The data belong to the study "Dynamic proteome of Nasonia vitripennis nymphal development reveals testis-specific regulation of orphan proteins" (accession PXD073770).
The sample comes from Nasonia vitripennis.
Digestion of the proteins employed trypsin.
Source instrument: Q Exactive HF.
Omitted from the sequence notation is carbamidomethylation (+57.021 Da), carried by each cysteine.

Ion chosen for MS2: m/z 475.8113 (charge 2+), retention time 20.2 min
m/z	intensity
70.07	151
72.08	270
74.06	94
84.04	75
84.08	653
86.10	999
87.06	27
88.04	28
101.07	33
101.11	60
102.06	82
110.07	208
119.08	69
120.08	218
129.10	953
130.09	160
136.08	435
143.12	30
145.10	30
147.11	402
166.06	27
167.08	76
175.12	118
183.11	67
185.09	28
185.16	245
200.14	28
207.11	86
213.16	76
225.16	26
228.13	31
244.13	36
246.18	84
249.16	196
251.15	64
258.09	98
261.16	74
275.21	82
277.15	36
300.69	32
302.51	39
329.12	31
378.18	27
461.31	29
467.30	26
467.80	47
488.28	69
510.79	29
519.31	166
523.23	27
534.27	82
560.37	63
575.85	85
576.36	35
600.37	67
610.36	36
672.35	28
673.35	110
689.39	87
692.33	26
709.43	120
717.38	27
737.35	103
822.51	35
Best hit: KLVNLHVK (0.98)
Calculated mass: 949.6073 Da
Error: +0.8 ppm
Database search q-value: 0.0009
From protein: Sarcosine dehydrogenase (A0A7M7H5V6)
Residues the ladder does not order: N4-H6
Peak assignments:
70.07	151	unassigned
72.08	270	Imm-V
74.06	94	unassigned
84.04	75	unassigned
84.08	653	Imm-K-NH3
86.10	999	Imm-L/I
87.06	27	Imm-N
88.04	28	unassigned
101.07	33	unassigned
101.11	60	a_1
102.06	82	unassigned
110.07	208	Imm-H
119.08	69	unassigned
120.08	218	unassigned
129.10	953	y_1-H2O
130.09	160	y_1-NH3
136.08	435	unassigned
143.12	30	unassigned
145.10	30	unassigned
147.11	402	y_1
166.06	27	unassigned
167.08	76	unassigned
175.12	118	unassigned
183.11	67	unassigned
185.09	28	unassigned
185.16	245	unassigned
200.14	28	unassigned
207.11	86	unassigned
213.16	76	unassigned
225.16	26	b_2-NH3
228.13	31	unassigned
244.13	36	unassigned
246.18	84	y_2
249.16	196	unassigned
251.15	64	unassigned
258.09	98	unassigned
261.16	74	unassigned
275.21	82	unassigned
277.15	36	unassigned
300.69	32	unassigned
302.51	39	unassigned
329.12	31	unassigned
378.18	27	unassigned
461.31	29	unassigned
467.30	26	prec-NH3²⁺
467.80	47	unassigned
488.28	69	unassigned
510.79	29	unassigned
519.31	166	unassigned
523.23	27	unassigned
534.27	82	unassigned
560.37	63	unassigned
575.85	85	unassigned
576.36	35	unassigned
600.37	67	unassigned
610.36	36	y_5
672.35	28	unassigned
673.35	110	unassigned
689.39	87	unassigned
692.33	26	unassigned
709.43	120	y_6
717.38	27	unassigned
737.35	103	unassigned
822.51	35	y_7